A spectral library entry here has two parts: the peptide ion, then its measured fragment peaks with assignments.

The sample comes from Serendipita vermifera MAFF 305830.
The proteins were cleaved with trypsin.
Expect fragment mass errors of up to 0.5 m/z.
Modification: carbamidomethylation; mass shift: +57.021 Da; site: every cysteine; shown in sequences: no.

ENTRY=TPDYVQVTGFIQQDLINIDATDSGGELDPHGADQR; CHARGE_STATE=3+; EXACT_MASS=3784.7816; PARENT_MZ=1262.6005
(472.2 3)
(475.4 3)
(585.4 5)
(670.6 6)
(675.4 3)
(687.7 4)
(727.3 3)
(728.7 5)
(746.5 3)
(763.3 11) y7-17
(770.8 6)
(780.4 100) y7
(781.5 22) y7 M+1
(782.4 10)
(793.0 4)
(846.3 5)
(858.1 8)
(868.5 6)
(871.9 7)
(877.4 4) y8-18
(927.5 4) y18^2+
(944.3 7)
(961.4 9) b9
(984.9 6)
(1008.6 6) y9
(1036.6 4)
(1041.5 7)
(1066.5 4)
(1075.4 5)
(1087.4 5)
(1090.6 4) b10-18
(1098.4 8)
(1116.5 5)
(1137.2 6)
(1156.0 6)
(1158.3 7)
(1170.8 5)
(1188.3 22)
(1189.3 3)
(1203.7 4) b11-18
(1210.7 10)
(1211.5 9)
(1221.5 6)
(1223.5 7)
(1232.8 4)
(1235.9 3)
(1245.3 5)
(1314.0 4)
(1339.0 8)
(1340.0 21) y25^2+
(1340.8 4)
(1341.4 7)
(1358.7 5)
(1383.5 3)
(1404.6 4)
(1413.3 9) y26^2+
(1414.4 15)
(1433.7 9)
(1441.9 31) y27^2+
(1443.1 6)
(1455.4 6)
(1492.4 21) y28^2+
(1493.3 20)
(1494.2 4)
(1509.5 6)
(1541.7 9) y29^2+
(1543.2 3)
(1552.7 4)
(1580.1 4)
(1590.2 5)
(1591.2 4)
(1592.8 3) b14
(1595.4 4)
(1597.5 27)
(1598.6 12)
(1605.7 12) y30^2+
(1606.4 6)
(1626.6 4)
(1627.7 5)
(1643.9 3)
(1655.4 5) y31^2+
(1656.7 10)
(1668.6 7)
(1687.5 3)
(1688.7 5)
(1733.1 5)
(1734.1 7)
(1740.8 5) y17
(1742.8 26) b33^2+
(1743.7 5)
(1750.9 6)
(1787.1 4)
(1800.6 6)
(1801.9 4) b16-17
(1803.0 7)
(1818.6 6)
(1819.5 17)
(1899.2 3)
(1968.6 4)
(1969.5 3)
$$$$
Certainty: very high

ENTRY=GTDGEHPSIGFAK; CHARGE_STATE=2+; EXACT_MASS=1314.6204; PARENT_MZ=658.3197
(195.1 2)
(283.2 2)
(284.1 2)
(285.3 2)
(306.3 5)
(313.1 4) b4-18
(322.2 2)
(325.0 2)
(344.0 2)
(389.4 2)
(394.4 3)
(397.6 2)
(406.4 2)
(422.5 8) y4
(428.9 2)
(442.3 4) b5-18
(460.2 2)
(471.4 2)
(476.1 3)
(491.6 2)
(493.3 2)
(504.3 5)
(511.3 4)
(517.7 2)
(520.5 2)
(521.9 23) y10^2+
(522.5 7)
(528.2 4)
(529.4 9)
(530.2 2)
(535.4 4) y5
(537.4 4)
(544.1 4)
(550.2 4)
(551.4 2)
(569.2 2)
(570.9 4)
(574.9 3)
(576.5 4)
(579.3 8) b6-18
(580.1 3) b6-18 M+1
(581.5 2)
(585.3 4)
(586.8 5)
(593.3 2)
(597.2 29) b6
(598.3 10) b6 M+1
(599.9 2)
(601.0 2)
(605.5 3) y6-17
(608.2 3)
(609.1 6)
(612.4 3)
(614.6 3)
(615.5 3)
(619.2 8)
(621.4 3)
(622.5 10) y6
(623.5 2) y6 M+1
(624.5 2)
(627.2 3)
(628.1 4)
(629.0 3)
(631.8 6)
(635.0 3)
(639.6 15)
(640.4 16)
(641.2 16)
(644.0 4)
(648.7 23)
(649.7 100) precursor-18^2+
(676.3 2) b7-18
(701.6 2)
(702.7 3)
(719.5 52) y7
(720.6 19) y7 M+1
(730.3 2)
(798.6 3)
(802.1 2)
(834.6 2)
(838.6 3) y8-18
(845.3 2)
(856.6 17) y8
(857.5 6) y8 M+1
(876.5 5) b9-18
(877.3 3) b9-18 M+1
(893.8 2)
(894.4 3) b9
(895.4 4)
(951.4 5) b10
(958.7 3)
(980.4 2)
(985.5 4)
(1007.9 2)
(1042.4 2)
(1070.6 2)
(1098.5 4) b11
(1099.6 6)
(1169.3 6)
(1170.7 4)
$$$$
Certainty: very high

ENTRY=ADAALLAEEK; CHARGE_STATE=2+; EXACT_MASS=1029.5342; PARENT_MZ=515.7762
(175.2 7)
(241.3 5)
(255.9 6)
(257.3 5)
(258.0 13) b3
(274.3 8)
(283.3 7)
(284.2 7)
(286.2 6)
(287.2 7)
(301.1 12) a4
(303.3 8)
(304.6 5)
(310.9 19)
(314.2 5)
(329.1 18) b4
(366.3 6)
(373.5 11)
(374.3 6)
(376.3 8)
(386.2 9)
(387.3 37) y7^2+
(397.1 6)
(401.2 8)
(405.2 25) y3
(411.4 13)
(414.0 12)
(415.1 5)
(424.0 28)
(425.5 10)
(429.5 16)
(434.0 9)
(438.2 8)
(441.1 8)
(442.3 44) b5
(444.2 12)
(445.2 6)
(446.7 7)
(449.8 7)
(455.3 8)
(456.2 5)
(458.2 7) y4-18
(462.3 12)
(466.4 6)
(468.5 11)
(470.2 8)
(472.3 11)
(476.2 78) y4
(478.2 6)
(479.8 86)
(484.0 11)
(485.6 24)
(486.5 10)
(487.3 21)
(489.4 14)
(493.5 19)
(497.5 60)
(498.6 14)
(499.3 9)
(506.2 56)
(506.9 33) precursor-18^2+
(507.9 7)
(526.5 5)
(531.3 10)
(534.1 6)
(537.5 7) b6-18
(544.4 25)
(545.4 11)
(555.5 45) b6
(571.4 5) y5-18
(589.5 100) y5
(595.3 6)
(626.2 42) b7
(630.5 5)
(632.6 10)
(655.4 5)
(656.2 7)
(667.2 8)
(673.5 9)
(701.0 9)
(702.6 85) y6
(709.5 7)
(716.0 6)
(728.5 15)
(744.4 20)
(755.6 6)
(773.1 16)
(773.8 8)
(794.4 5)
(803.1 6)
(813.3 5)
(817.7 8)
(839.5 7)
(844.5 12) y8
(856.1 5)
(857.7 23)
(858.6 14)
(884.3 8) b9
(990.7 13)
(1009.7 5)
$$$$
Certainty: very high